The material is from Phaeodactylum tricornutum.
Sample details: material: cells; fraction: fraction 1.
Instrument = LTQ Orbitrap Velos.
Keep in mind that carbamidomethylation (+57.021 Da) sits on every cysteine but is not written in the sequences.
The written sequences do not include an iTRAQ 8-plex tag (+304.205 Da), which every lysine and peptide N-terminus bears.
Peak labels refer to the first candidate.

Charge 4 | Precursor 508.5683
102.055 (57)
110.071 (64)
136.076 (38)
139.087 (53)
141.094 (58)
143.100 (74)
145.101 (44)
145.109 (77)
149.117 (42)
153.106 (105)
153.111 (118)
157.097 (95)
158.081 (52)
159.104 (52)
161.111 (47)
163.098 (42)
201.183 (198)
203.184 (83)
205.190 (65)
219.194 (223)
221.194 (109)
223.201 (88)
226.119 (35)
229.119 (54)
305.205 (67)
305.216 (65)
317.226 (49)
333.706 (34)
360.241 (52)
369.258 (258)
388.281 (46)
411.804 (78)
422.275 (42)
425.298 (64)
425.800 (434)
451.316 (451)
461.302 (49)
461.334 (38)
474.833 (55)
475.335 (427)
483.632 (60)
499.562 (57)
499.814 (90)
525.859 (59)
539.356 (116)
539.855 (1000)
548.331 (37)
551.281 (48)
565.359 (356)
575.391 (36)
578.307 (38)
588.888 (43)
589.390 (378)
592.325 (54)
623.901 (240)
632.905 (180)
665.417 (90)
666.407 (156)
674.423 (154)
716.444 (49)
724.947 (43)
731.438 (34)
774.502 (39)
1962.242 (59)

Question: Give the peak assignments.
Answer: y1+ +K = 451.316, y2+ +N = 565.359, y3+ +T = 666.407, y3++ = 333.706, b1++ +K = 369.258, b2++ +I = 425.800, b3++ +V = 475.335, b4++ +E = 539.855, b5++ +V = 589.390, b6++ +S = 632.905, y2-NH3+ = 548.331, b6-H2O++ = 623.901, b7-H2O++ = 674.423, b8-H2O++ = 724.947, int(VE) = 229.119, imm. E = 102.055, whole tag = 305.216

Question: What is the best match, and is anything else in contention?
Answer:
  KIVEVSTTNK (99%)

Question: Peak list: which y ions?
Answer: y1, y2 and y3.

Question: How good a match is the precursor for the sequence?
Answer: Theory gives m/z 508.5699; the error is then -3.1 ppm.

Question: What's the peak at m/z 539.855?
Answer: m/z 539.855 is labelled b4++, which refers to the first 4 residues (KIVE), charge 2+.